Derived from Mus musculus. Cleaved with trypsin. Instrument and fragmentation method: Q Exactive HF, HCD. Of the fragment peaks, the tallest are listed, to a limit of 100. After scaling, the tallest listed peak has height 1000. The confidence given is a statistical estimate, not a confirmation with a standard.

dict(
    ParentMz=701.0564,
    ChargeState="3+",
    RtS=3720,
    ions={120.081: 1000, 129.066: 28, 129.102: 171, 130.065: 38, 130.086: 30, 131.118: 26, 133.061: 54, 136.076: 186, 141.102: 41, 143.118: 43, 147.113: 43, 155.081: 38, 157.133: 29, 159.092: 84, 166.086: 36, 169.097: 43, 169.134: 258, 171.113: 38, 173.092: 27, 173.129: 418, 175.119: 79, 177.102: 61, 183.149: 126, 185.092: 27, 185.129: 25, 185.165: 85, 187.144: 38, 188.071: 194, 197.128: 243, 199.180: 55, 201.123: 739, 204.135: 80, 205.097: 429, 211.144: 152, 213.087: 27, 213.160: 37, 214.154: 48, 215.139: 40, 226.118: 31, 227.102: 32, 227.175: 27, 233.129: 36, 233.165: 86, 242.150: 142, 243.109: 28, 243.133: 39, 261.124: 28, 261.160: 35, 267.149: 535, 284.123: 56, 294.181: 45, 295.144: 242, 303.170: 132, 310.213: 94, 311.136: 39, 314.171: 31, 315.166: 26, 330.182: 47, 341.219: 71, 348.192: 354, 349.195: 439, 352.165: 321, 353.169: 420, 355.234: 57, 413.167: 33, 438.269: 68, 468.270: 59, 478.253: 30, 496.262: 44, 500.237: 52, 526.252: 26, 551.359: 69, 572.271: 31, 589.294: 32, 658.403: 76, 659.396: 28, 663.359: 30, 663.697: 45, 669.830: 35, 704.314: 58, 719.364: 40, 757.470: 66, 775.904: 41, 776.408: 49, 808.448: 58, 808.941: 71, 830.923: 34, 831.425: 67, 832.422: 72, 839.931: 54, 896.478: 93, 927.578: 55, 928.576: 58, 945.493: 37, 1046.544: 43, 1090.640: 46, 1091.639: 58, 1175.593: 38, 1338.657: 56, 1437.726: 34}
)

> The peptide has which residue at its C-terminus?
K = lysine.

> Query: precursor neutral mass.
Neutral mass = 3 × (m/z − 1.00728) = 2100.147 Da.

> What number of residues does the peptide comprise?
The peptide has 18 residues.

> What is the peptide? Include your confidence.
IPVIQIVYETLKDQQEGK, probability 0.99

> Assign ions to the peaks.
147.113 = y1+, 204.135 = y2+, 589.294 = y5+, 704.314 = y6+, 832.422 = y7+, 945.493 = y8+, 1046.544 = y9+, 1175.593 = y10+, 1338.657 = y11+, 669.830 = y11++, 1437.726 = y12+, 719.364 = y12++, 775.904 = y13++, 839.931 = y14++, 896.478 = y15++, 663.359 = y17+++, 211.144 = b2+, 310.213 = b3+, 551.359 = b5+, 129.102 = y1-H2O+, 130.086 = y1-NH3+, 315.166 = y3-H2O+, 572.271 = y5-NH3+, 830.923 = y14-H2O++, 831.425 = y14-NH3++, 183.149 = a2+, 136.076 = imm. Y, 663.697 = y17+++ isotope, 776.408 = y13++ isotope